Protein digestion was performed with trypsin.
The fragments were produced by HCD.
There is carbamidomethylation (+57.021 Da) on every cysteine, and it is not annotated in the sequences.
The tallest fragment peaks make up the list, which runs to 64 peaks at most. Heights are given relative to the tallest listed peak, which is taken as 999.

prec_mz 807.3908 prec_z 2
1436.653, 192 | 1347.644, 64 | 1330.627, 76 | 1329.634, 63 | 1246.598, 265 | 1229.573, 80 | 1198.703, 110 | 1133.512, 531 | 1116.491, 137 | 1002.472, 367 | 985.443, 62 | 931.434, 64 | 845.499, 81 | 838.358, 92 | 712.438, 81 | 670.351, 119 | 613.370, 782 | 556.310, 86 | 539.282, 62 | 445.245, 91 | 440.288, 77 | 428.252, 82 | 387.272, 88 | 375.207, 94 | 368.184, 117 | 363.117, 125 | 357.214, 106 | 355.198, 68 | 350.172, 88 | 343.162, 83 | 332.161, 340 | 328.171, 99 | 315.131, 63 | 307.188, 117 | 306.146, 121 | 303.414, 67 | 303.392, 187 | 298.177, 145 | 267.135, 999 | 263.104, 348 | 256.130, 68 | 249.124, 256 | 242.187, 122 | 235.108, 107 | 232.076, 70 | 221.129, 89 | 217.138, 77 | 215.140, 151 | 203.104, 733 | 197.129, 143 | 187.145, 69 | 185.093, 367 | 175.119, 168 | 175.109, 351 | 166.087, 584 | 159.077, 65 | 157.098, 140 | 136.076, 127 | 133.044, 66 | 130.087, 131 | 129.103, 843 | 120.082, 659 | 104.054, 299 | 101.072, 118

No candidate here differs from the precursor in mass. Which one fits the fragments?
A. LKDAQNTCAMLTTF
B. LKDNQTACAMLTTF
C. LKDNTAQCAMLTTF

A
Matched b and y ions: 13 for A, 10 for B and 10 for C.

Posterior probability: 0.98
What each peak is: 166.087 [y1] | 267.135 [y2] | 368.184 [y3] | 242.187 [b2] | 357.214 [b3] | 428.252 [b4] | 556.310 [b5] | 670.351 [b6] | 931.434 [b8] | 1002.472 [b9] | 1133.512 [b10] | 1246.598 [b11] | 1347.644 [b12] | 249.124 [y2-H2O] | 350.172 [y3-H2O] | 539.282 [b5-NH3] | 985.443 [b9-NH3] | 1116.491 [b10-NH3] | 1229.573 [b11-NH3] | 1329.634 [b12-H2O] | 1330.627 [b12-NH3] | 175.109 [internal TT-CO] | 185.093 [internal TT-H2O] | 187.145 [internal LT-CO] | 197.129 [internal LT-H2O] | 203.104 [internal TT] | 215.140 [internal LT] | 232.076 [internal CA] | 315.131 [internal DAQ] | 363.117 [internal CAM] | 101.072 [imm. Q] | 104.054 [imm. M] | 120.082 [imm. F] | 133.044 [imm. C(cam)]